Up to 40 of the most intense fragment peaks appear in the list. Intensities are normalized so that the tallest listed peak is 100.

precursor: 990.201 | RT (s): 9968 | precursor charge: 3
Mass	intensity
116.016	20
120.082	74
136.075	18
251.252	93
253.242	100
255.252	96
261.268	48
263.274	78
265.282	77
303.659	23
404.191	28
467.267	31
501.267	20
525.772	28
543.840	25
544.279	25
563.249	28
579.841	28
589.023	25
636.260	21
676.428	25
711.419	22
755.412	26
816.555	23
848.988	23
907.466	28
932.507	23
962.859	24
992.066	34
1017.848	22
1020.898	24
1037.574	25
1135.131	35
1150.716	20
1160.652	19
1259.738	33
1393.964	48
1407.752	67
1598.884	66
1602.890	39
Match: (tmtpro)-C(cam)ASPLVLLEFQC(cam)PTPQIC(cam)VK(tmtpro)
Confidence: possible, 60%
Other candidates: (tmtpro)-SEGQESPGSSRPGVAGLRTAAAFK(tmtpro) (unlikely, 10%)
Different peptides fit this precursor.
Observed mass: 2967.581 Da
Interpreted peaks, assuming the first: imm(F) at 120.082, b6 at 932.507

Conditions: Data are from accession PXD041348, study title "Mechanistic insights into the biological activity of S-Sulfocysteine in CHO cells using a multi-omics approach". Species of origin: Cricetulus griseus. Sample conditions: run type: fraction series; strain: CHO-K1 GS; material: cells; extract: tryptic peptides, high pH reversed-phase fraction; fraction: fraction 4. Digested with trypsin. Acquisition was done on timsTOF Pro.